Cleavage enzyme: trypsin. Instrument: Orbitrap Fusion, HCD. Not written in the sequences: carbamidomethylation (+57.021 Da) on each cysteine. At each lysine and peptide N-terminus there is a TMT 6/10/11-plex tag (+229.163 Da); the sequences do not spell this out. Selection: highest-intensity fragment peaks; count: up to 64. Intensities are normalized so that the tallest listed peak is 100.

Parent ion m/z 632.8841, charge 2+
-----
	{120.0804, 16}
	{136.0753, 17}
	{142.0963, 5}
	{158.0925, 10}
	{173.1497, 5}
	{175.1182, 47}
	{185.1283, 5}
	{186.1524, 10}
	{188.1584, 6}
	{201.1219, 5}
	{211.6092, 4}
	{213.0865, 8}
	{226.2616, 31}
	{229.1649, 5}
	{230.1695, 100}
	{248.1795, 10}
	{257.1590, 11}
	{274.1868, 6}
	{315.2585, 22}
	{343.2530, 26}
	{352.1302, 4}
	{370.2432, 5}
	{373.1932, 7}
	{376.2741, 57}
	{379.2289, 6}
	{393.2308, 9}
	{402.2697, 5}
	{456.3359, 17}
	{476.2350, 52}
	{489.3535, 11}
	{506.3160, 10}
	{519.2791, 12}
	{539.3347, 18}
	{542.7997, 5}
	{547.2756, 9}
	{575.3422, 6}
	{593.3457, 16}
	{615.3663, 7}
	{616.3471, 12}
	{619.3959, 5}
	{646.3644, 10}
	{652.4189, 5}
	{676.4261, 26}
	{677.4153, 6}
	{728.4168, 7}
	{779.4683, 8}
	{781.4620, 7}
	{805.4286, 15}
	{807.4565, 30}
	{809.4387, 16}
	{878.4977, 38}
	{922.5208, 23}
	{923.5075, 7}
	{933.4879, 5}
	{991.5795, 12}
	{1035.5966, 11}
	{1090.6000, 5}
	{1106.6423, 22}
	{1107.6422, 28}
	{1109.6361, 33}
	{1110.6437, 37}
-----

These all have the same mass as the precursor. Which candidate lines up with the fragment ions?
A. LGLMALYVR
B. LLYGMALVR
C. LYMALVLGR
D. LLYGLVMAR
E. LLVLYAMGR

The answer is LLYGMALVR, option B. The b and y ions that match come to 5 for A, 12 for B, 4 for C, 8 for D and 5 for E.

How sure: very strong
Interpreted peaks: 175.1182 y1 +R, 274.1868 y2 +V, 646.3644 y6, 809.4387 y7 +Y, 922.5208 y8 +L, 343.2530 b1 +L, 456.3359 b2 +L, 619.3959 b3 +Y, 676.4261 b4 +G, 807.4565 b5 +M, 878.4977 b6 +A, 991.5795 b7 +L, 158.0925 y1-NH3, 257.1590 y2-NH3, 370.2432 y3-NH3, 315.2585 a1, 779.4683 a5, 352.1302 internal YGM, 136.0753 immonium Y, 230.1695 cleaved tag